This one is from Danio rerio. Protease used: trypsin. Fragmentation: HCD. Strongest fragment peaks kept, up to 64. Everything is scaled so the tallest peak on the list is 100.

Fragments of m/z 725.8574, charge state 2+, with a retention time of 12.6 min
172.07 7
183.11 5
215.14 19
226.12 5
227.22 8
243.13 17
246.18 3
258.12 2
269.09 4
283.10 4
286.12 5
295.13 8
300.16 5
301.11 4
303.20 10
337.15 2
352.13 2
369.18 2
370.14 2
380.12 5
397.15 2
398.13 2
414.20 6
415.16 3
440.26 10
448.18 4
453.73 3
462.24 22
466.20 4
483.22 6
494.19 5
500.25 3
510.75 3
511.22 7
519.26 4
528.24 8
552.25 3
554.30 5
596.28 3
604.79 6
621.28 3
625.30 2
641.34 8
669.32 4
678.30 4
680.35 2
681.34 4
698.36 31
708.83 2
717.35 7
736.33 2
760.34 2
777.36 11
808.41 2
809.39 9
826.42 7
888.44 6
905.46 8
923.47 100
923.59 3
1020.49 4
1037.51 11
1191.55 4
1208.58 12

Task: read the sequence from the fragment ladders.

The precursor at m/z 725.8574, charge 2+, has a neutral mass of 1449.700 Da.

Here is the y series, read from the C-terminus and starting from water plus a proton (19.018):
y2 246.18: +227.16 = possibly K + V (order not shown)
y3 303.20: +57.02 = G
y4 440.26: +137.06 = H
y5 554.30: +114.04 = N
y6 641.34: +87.04 = S
y7 698.36: +57.02 = G
y8 826.42: +128.06 = Q
y9 923.47: +97.05 = P
y10 1037.51: +114.04 = N
y12 1208.58: +171.07 = possibly G + N (order not shown)
Going from the last y ion to the whole peptide (MH+): 242.13 = possibly E + L/I, or K + N (order not shown)

Beginning at a proton (1.007), read the b ions from the N-terminus:
b2 243.13: +242.12 = possibly E + L/I, or K + N (order not shown)
b3 300.16: +57.03 = G
b4 414.20: +114.04 = N
b5 528.24: +114.04 = N
b6 625.30: +97.06 = P

These steps get as far as [242.12 Da]GNNPQGSNHG[227.16 Da], leaving the gaps open.

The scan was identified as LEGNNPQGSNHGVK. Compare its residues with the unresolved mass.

242.12 Da is LE, whose residues add up to 242.127.
227.16 Da is VK, whose residues add up to 227.163.
The whole peptide comes to 1449.696 Da, against 1449.700 measured.

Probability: 99%
Labelled peaks: 246.18 y2, 303.20 y3, 440.26 y4, 554.30 y5, 641.34 y6, 698.36 y7, 826.42 y8, 923.47 y9, 462.24 y9(2+), 1037.51 y10, 519.26 y10(2+), 1208.58 y12, 604.79 y12(2+), 669.32 y13(2+), 243.13 b2, 300.16 b3, 414.20 b4, 528.24 b5, 625.30 b6, 680.35 y7-18, 681.34 y7-17, 808.41 y8-18, 809.39 y8-17, 905.46 y9-18, 453.73 y9-17(2+), 1020.49 y10-17, 510.75 y10-17(2+), 1191.55 y12-17, 596.28 y12-17(2+), 511.22 b5-17, 736.33 b7-17, 215.14 a2, 500.25 a5, 717.35 parent-17(2+), 172.07 internal GN, 226.12 internal PQ, 283.10 internal EGN-18, 286.12 internal GNN, 301.11 internal EGN, 415.16 internal EGNN, 621.28 internal PQGSNH